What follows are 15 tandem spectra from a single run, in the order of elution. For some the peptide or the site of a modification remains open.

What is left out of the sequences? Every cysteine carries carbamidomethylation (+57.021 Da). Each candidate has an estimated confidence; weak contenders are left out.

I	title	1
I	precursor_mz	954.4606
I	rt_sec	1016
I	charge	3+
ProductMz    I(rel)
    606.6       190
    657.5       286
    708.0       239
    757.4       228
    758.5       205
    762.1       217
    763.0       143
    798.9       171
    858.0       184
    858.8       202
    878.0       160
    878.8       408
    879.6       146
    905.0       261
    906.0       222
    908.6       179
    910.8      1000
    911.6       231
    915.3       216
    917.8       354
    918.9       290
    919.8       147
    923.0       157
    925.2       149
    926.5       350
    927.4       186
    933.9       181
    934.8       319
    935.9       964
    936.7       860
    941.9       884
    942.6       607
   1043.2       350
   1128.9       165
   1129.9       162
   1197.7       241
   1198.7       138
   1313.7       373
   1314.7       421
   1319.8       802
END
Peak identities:
mz,ion
1313.7,y(14)
708.0,y(15)^2+
915.3,y(19)^2+
1128.9,y(24)^2+
910.8,y(29)^3+
757.4,b(8)-H2O
Best hit: EPPAAHTAPASQAQSTPGASGPAAEKEDGK with an M+3 precursor
Reliability: possible
Could also be: nothing close

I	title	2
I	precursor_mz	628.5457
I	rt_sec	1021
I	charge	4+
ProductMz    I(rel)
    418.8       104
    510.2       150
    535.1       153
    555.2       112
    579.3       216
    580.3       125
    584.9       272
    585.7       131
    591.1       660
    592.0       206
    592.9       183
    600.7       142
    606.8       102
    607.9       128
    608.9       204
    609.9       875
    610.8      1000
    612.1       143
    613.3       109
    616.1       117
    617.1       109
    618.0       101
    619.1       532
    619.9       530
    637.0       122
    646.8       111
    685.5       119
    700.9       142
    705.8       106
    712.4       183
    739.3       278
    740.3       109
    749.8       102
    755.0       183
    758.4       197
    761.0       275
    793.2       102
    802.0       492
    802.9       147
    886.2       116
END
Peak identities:
mz,ion
637.0,y(12)^2+
700.9,y(13)^2+
758.4,y(14)^2+
802.0,y(15)^2+
886.2,y(17)^2+
591.1,y(17)^3+
739.3,b(7)
619.1,b(12)^2+
740.3,b(7) iso1
Best hit: TKPEPADPASDQDNEADAASRPAR with an M+2 precursor
Reliability: probable
Could also be: nothing close
Cleavages seen: 5 of 23; Protein: DNA ligase (CHLRE_07g325716v5, A0A2K3DJC2); Stretches of unproven order: T1-D7, P8-A9, D13-R24

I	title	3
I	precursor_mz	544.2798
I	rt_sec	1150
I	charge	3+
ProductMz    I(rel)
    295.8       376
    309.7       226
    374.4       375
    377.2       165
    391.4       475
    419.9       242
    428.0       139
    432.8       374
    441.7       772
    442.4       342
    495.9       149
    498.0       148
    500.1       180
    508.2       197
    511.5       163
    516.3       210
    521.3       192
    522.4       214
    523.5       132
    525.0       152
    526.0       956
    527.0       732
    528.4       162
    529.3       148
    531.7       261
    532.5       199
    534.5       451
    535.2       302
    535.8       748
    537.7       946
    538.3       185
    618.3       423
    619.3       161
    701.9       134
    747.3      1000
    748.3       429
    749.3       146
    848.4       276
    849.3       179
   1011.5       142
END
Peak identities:
mz,ion
521.3,y(4)
747.3,y(6)
374.4,y(6)^2+
848.4,y(7)
1011.5,y(8)
618.3,b(5)
309.7,b(5)^2+
391.4,b(6)^2+
441.7,b(7)^2+
432.8,b(7)-H2O^2+
537.7,precursor-H2O^3+
619.3,b(5) iso1
748.3,y(6) iso1
849.3,y(7) iso1
Best hit: LRNPHYTPELCTK with an M+2 precursor
Reliability: likely
Could also be: nothing close

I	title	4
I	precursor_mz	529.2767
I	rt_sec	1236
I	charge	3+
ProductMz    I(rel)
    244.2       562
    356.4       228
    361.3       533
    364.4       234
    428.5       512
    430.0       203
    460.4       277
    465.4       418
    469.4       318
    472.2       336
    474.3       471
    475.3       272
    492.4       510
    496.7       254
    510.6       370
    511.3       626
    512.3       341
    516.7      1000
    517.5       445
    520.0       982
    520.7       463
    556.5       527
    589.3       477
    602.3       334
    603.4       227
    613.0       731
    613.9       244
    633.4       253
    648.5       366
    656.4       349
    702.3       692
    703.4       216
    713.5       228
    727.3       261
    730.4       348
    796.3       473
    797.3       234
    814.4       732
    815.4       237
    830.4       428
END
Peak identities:
mz,ion
361.3,y(3)
474.3,y(4)
602.3,y(5)
730.4,y(6)
430.0,y(7)^2+
465.4,y(8)^2+
656.4,b(5)
727.3,b(6)
364.4,b(6)^2+
428.5,b(7)^2+
492.4,b(8)^2+
556.5,b(9)^2+
613.0,b(10)^2+
648.5,b(11)^2+
Best hit: RQLEEAQQQLADR with an M+1 precursor
Reliability: confident
Could also be: nothing close
Cleavages seen: 7 of 12; Protein: CBM20 domain-containing protein (CHLRE_11g467712v5, A0A2K3D7T6); Stretches of unproven order: R1-E5, D12-R13

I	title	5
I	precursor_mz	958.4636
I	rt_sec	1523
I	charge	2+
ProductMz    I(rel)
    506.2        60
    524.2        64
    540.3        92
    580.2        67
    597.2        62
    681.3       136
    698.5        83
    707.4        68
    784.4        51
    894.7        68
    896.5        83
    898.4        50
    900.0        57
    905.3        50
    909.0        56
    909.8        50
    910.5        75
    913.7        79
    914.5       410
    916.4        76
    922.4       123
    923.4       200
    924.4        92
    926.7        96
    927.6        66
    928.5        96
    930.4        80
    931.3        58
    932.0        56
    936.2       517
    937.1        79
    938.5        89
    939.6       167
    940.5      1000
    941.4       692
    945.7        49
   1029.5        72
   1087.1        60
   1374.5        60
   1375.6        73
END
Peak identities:
mz,ion
698.5,y(6)
681.3,y(6)-NH3
928.5,y(8)-NH3
Best hit: PCSSSVVPRCSSLHVSR with an M+1 precursor
Reliability: unlikely
Could also be: KCDAELEDEAAAAPQPAK with an M+2 precursor (unlikely)
The fragments do not clearly separate these candidates.

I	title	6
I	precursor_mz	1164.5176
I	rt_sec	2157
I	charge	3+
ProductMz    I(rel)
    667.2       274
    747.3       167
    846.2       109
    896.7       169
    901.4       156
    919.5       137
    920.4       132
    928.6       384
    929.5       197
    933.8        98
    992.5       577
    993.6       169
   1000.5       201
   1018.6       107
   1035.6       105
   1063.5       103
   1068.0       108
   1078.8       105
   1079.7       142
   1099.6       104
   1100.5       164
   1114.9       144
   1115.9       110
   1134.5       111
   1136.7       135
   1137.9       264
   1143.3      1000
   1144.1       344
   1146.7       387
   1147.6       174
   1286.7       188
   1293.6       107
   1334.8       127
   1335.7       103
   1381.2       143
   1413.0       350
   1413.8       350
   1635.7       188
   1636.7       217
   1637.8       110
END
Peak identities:
mz,ion
1035.6,y(9)
1134.5,y(10)
1334.8,y(12)
928.6,y(17)^2+
1099.6,y(20)^2+
1413.0,y(26)^2+
667.2,b(7)
1293.6,b(13)
1635.7,b(16)
1078.8,b(21)^2+
1114.9,b(22)^2+
919.5,y(17)-H2O^2+
747.3,b(8)-NH3
901.4,b(18)-H2O^2+
1335.7,y(12) iso1
Best hit: SNAAGEHPDVVTDINDSPEAHAEVDEM(+15.99)AQAQAR with an M+1 precursor
Reliability: possible
Could also be: SNAAGEHPDVVTDIN(+0.98)DSPEAHAEVDEM(+15.99)AQAQAR (unlikely)
The extra dalton could be deamidation or an isotope peak.

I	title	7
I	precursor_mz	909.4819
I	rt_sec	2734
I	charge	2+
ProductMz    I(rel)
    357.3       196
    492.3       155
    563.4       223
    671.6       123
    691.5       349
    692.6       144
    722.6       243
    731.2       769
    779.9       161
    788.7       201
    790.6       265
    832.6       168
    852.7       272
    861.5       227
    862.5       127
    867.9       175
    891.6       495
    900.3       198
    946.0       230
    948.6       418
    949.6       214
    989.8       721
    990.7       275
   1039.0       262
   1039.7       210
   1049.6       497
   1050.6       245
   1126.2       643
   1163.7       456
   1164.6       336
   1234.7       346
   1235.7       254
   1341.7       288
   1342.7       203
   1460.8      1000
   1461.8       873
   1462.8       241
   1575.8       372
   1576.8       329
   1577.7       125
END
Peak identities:
mz,ion
492.3,y(4)
563.4,y(5)
691.5,y(6)
790.6,y(7)
861.5,y(8)
948.6,y(9)
1049.6,y(10)
1163.7,y(11)
1234.7,y(12)
1460.8,y(14)
731.2,y(14)^2+
1575.8,y(15)
788.7,y(15)^2+
852.7,y(16)^2+
357.3,b(3)
900.3,precursor-H2O^2+
692.6,y(6) iso1
862.5,y(8) iso1
949.6,y(9) iso1
1050.6,y(10) iso1
1164.6,y(11) iso1
1235.7,y(12) iso1
1461.8,y(14) iso1
1576.8,y(15) iso1
Best hit: LKDPEANTSAVQAFLGR with an M+1 precursor
Reliability: confident
Could also be: nothing close
Cleavages seen: 12 of 16; Protein: Mitochondrial ribonuclease P catalytic subunit (CHLRE_13g563850v5, A0A2K3CZ39); Stretches of unproven order: P4-E5, F14-R17

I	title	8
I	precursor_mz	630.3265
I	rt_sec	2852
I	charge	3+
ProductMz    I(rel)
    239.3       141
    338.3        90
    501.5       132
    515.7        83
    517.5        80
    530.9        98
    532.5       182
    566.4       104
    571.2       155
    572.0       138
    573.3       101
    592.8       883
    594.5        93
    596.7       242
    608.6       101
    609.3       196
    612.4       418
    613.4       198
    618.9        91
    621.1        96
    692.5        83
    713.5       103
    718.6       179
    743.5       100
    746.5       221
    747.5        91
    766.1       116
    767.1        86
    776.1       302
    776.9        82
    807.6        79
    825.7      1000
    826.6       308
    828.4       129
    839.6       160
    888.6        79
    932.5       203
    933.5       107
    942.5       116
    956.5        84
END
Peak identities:
mz,ion
532.5,y(5)
746.5,y(7)
932.5,y(8)
530.9,y(9)^2+
718.6,y(12)^2+
776.1,y(13)^2+
825.7,y(14)^2+
596.7,y(15)^3+
239.3,b(2)
338.3,b(3)
566.4,b(5)
713.5,b(6)
828.4,b(7)
747.5,y(7) iso1
933.5,y(8) iso1
Best hit: THVDIFDKWDVSIANK with an M+1 precursor
Reliability: confident
Could also be: nothing close
Cleavages seen: 10 of 15; Protein: Uridine 5'-monophosphate synthase (CHLRE_01g048950v5, A0A2K3E7W9); Stretches of unproven order: D10-V11, S12-K16

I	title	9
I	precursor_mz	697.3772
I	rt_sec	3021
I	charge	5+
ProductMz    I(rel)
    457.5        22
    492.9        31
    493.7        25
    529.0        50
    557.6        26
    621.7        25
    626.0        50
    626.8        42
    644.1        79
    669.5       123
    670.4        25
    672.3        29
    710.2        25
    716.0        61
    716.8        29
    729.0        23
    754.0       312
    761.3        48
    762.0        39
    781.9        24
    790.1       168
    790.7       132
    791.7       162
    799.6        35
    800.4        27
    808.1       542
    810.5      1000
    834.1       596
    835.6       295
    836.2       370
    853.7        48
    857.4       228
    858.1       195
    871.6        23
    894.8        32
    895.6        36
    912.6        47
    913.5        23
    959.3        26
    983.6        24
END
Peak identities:
mz,ion
857.4,y(23)^3+
799.6,b(9)
912.6,b(10)
983.6,b(11)
669.5,b(15)^2+
913.5,b(10) iso1
Best hit: AALADGKATLAAGLIQVGTLKYHLHEVDEAYNK with an M+2 precursor
Reliability: likely
Could also be: nothing close

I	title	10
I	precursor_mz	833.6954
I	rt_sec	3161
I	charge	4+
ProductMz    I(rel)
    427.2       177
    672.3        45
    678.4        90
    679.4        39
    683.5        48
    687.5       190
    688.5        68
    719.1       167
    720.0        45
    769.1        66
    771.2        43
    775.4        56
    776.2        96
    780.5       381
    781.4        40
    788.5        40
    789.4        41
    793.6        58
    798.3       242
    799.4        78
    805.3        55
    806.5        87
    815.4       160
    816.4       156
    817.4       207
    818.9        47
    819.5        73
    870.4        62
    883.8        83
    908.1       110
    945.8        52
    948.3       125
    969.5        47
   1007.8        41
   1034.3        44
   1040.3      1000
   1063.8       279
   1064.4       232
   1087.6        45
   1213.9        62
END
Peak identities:
mz,ion
678.4,y(6)
806.5,y(7)
683.5,y(12)^2+
883.8,y(16)^2+
908.1,y(25)^3+
1040.3,y(29)^3+
1063.8,y(30)^3+
1213.9,b(24)^2+
788.5,y(7)-H2O
789.4,y(7)-NH3
719.1,b(15)^2+ or y(13)^2+
948.3,y(17)^2+ or b(19)^2+
679.4,y(6) iso1
Best hit: AAAPDALIAKVDATQEESLAQKFGVQGYPTLK with an M+1 precursor
Reliability: confident
Could also be: nothing close
Cleavages seen: 8 of 31; Protein: Protein disulfide-isomerase (PDI, O48949); Stretches of unproven order: P4-L7, I8-E16, E17-A20, Q21-G24, G27-K32

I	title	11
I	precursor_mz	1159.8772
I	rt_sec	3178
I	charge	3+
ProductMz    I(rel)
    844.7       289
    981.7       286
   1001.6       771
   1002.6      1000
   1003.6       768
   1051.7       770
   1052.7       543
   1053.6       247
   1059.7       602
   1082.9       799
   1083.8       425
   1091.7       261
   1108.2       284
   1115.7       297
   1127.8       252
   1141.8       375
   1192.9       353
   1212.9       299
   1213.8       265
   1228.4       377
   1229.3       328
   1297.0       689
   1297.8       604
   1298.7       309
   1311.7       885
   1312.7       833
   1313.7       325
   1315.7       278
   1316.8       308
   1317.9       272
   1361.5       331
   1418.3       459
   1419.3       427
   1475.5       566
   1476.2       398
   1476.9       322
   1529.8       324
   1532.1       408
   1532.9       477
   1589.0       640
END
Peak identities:
mz,ion
844.7,y(14)^2+
981.7,y(16)^2+
1108.2,y(18)^2+
1192.9,y(20)^2+
1228.4,y(21)^2+
1297.0,y(22)^2+
1361.5,y(23)^2+
1418.3,y(24)^2+
1475.5,y(25)^2+
1532.1,y(26)^2+
1589.0,y(27)^2+
1059.7,y(27)^3+
1091.7,b(9)
1082.9,b(19)^2+
1212.9,b(21)^2+
Best hit: WLLIDLEHAGLHDCDCSGAPYPLQHWSQ(+0.98)R with an M+2 precursor
Reliability: possible
Could also be: WLLIDLEHAGLHDCDCSGAPYPLQ(+0.98)HWSQR with an M+2 precursor (possible)
Protein: Protein kinase domain-containing protein (CHLRE_10g455000v5, A0A2K3DBF5)

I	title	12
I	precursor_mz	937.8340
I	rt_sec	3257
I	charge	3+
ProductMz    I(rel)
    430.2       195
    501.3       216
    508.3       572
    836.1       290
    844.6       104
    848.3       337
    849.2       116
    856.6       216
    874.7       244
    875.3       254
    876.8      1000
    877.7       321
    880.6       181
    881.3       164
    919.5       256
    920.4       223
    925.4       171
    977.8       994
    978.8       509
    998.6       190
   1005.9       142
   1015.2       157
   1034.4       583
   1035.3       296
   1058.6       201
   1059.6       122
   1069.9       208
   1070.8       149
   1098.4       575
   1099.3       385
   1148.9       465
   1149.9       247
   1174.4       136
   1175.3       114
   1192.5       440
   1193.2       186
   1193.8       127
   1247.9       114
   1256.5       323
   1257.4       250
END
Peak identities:
mz,ion
848.3,y(15)^2+
876.8,y(16)^2+
977.8,y(18)^2+
1034.4,y(19)^2+
1098.4,y(21)^2+
1148.9,y(22)^2+
1192.5,y(23)^2+
1256.5,y(24)^2+
880.6,y(25)^3+
856.6,b(9)
1058.6,b(11)
1005.9,b(20)^2+
1069.9,y(20)^2+ or y(9)
1059.6,b(11) iso1
Best hit: AVQQSTGAIAMGPVMQGLLRPVNDLSR with an M+2 precursor
Reliability: likely
Could also be: AVQQSTGAIAMGPVMQGLLRPVN(+0.98)DLSR with an M+1 precursor (unlikely)
The extra dalton could be deamidation or an isotope peak.
Protein: Phosphate acetyltransferase (CHLRE_09g396650v5, A8IZZ9)

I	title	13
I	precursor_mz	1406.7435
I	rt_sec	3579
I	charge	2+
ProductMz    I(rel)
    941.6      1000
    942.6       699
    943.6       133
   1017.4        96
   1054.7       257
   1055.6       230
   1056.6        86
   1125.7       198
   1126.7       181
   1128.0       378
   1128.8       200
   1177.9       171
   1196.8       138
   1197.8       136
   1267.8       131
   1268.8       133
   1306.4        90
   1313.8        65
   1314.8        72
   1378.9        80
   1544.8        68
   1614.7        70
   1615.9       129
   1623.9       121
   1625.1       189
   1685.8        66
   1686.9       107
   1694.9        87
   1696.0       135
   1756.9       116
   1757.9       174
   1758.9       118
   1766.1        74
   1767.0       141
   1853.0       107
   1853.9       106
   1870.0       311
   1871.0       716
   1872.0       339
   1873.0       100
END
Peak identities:
mz,ion
941.6,y(8)
1054.7,y(9)
1125.7,y(10)
1196.8,y(11)
1267.8,y(12)
1625.1,y(15)
1696.0,y(16)
1767.0,y(17)
1128.0,y(21)^2+
1177.9,y(22)^2+
1306.4,y(25)^2+
1544.8,b(15)
1615.9,b(16)
1686.9,b(17)
1757.9,b(18)
1871.0,b(19)
1378.9,y(13)-H2O
1268.8,y(24)-H2O^2+
1853.0,b(19)-H2O
942.6,y(8) iso1
1758.9,b(18) iso1
1853.9,b(19)-H2O iso1
1872.0,b(19) iso1
Best hit: VTGAEVPMPYAAN(+0.98)LEAAALPQIDDIIK with an M+1 precursor
Reliability: likely
Could also be: VTGAEVPMPYAANLEAAALPQIDDIIK with an M+2 precursor (unlikely)
The extra dalton could be deamidation or an isotope peak.
Protein: Pyruvate dehydrogenase E1 component subunit beta (CHLRE_16g677026v5, A8JBC6)

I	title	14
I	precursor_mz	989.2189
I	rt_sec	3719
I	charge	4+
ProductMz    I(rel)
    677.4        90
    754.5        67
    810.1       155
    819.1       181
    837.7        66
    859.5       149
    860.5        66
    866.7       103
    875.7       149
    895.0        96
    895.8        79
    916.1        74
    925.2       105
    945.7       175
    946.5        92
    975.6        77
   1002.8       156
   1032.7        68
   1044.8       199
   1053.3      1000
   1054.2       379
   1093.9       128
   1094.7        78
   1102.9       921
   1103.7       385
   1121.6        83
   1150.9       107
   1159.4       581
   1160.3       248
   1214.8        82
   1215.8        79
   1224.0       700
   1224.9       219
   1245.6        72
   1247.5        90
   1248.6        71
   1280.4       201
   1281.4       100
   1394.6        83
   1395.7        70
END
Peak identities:
mz,ion
677.4,y(5)
1245.6,y(9)
837.7,y(13)^2+
895.0,y(14)^2+
945.7,y(15)^2+
1002.8,y(16)^2+
1053.3,y(17)^2+
1102.9,y(18)^2+
1159.4,y(19)^2+
1224.0,y(20)^2+
1280.4,y(21)^2+
859.5,b(8)
1247.5,b(12)
1394.6,b(13)
754.5,b(14)^2+
819.1,b(15)^2+
875.7,b(16)^2+
925.2,b(17)^2+
975.6,b(18)^2+
1032.7,b(19)^2+
1214.8,y(20)-H2O^2+
916.1,b(17)-H2O^2+
860.5,b(8) iso1
1248.6,b(12) iso1
1395.7,b(13) iso1
Best hit: GHGTYTEISEGDFLEIVTNTDMVVVHFFHPEFER with an M+1 precursor
Reliability: likely
Could also be: GHGTYTEISEGDFLEIVTN(+0.98)TDMVVVHFFHPEFER (unlikely)
The extra dalton could be deamidation or an isotope peak.
Protein: Uncharacterized protein (CHLRE_17g717750v5, A8JIF2)

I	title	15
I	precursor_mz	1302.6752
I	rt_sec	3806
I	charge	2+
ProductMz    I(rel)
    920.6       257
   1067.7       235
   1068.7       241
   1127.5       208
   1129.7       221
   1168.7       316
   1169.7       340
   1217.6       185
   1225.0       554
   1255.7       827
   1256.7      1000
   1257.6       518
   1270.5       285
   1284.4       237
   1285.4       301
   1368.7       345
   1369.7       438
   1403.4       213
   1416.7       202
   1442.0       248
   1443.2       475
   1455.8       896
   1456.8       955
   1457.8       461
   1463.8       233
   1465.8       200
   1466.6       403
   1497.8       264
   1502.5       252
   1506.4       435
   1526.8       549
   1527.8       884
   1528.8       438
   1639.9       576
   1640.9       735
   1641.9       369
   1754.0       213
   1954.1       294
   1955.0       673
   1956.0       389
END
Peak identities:
mz,ion
920.6,y(7)
1067.7,y(8)
1168.7,y(9)
1255.7,y(10)
1368.7,y(11)
1455.8,y(12)
1526.8,y(13)
1639.9,y(14)
1954.1,y(18)
1127.5,y(20)^2+
1129.7,b(11)-H2O
1416.7,b(14)-H2O
1456.8,y(12) iso1
Best hit: YSVWIGGSILASLSTFQQM(+15.99)WIAK with an M+2 precursor
Reliability: probable
Could also be: nothing close
Cleavages seen: 10 of 22; Protein: Actin (P53498); Stretches of unproven order: Y1-V3, W4-I5, G6-I9, Q17-K23

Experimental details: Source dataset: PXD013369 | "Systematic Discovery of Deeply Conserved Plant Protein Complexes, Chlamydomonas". organism=Chlamydomonas reinhardtii. Conditions of this sample: run type: fraction series; material: whole cells; fraction: 50. The proteins underwent trypsin digestion. Fragmentation: CID. Low-resolution MS/MS; allow 0.5 m/z on fragment masses.